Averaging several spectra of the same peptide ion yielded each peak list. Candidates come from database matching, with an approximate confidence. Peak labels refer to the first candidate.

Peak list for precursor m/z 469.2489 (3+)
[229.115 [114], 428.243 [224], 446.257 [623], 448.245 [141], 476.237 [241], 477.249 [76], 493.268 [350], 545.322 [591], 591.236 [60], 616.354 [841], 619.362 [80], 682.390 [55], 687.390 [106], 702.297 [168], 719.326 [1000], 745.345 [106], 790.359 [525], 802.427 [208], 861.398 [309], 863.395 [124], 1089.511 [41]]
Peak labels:
ion	m/z
y4	446.257
y5 +V	545.322
y6 +A	616.354
y7 +A	687.390
y8 +D	802.427
b4	476.237
b6 +QD	719.326
b7 +A	790.359
b8 +A	861.398
b10 +VE	1089.511
y4-H2O	428.243
b6-NH3	702.297
a4	448.245
internal-VE	229.115
internal-PSYQD	591.236
Top candidate: KPSYQDAAVELGK, probability 0.99
Order not fixed by the main ion series: K1-Y4, L11-K13

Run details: Taxon: Zea mays. Acquired with CID fragmentation.